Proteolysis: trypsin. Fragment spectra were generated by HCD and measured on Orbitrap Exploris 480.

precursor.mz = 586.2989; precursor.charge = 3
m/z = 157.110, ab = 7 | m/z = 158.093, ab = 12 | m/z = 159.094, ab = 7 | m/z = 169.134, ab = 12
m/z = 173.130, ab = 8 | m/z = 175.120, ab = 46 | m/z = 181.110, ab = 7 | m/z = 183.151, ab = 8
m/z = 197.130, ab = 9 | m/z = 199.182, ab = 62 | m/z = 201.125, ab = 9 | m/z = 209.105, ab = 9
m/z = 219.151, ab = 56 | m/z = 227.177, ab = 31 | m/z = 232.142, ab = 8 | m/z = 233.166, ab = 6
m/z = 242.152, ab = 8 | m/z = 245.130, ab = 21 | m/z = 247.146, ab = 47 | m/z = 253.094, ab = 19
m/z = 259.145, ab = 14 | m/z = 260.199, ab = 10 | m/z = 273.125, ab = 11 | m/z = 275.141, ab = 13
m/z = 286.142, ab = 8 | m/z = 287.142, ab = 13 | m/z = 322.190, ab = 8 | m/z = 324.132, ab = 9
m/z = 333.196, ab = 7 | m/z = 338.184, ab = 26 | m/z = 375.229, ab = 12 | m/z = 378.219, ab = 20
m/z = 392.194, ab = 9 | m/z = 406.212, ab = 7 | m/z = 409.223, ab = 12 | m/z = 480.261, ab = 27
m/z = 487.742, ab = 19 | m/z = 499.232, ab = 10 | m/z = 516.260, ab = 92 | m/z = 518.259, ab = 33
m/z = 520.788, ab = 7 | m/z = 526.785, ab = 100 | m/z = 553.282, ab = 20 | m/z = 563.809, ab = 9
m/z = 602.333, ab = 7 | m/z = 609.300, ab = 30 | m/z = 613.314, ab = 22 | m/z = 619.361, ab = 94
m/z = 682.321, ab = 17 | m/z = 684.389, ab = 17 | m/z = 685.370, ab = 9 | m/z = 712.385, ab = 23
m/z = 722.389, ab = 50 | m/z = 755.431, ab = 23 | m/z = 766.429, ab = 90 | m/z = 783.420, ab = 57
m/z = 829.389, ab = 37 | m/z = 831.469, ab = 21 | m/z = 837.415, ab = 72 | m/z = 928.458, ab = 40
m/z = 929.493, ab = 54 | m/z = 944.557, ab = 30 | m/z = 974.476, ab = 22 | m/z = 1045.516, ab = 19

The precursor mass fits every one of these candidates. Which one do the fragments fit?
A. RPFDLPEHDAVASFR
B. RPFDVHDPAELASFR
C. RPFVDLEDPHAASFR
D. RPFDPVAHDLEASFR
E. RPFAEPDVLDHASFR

Final answer: D, RPFDPVAHDLEASFR.

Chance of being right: 0.99
Peak assignments:
y1-H2O 157.110
y1-NH3 158.093
y1 175.120
y2 322.190
int(AHD) 324.132
y3-NH3 392.194
y3 409.223
y4 480.261
y8++ 487.742
b4-NH3 499.232
b4 516.260
b9++ 518.259
y5 609.300
b5 613.314
a6 684.389
b6 712.385
y6 722.389
a7 755.431
b7 783.420
y7 837.415
y8 974.476
y9 1045.516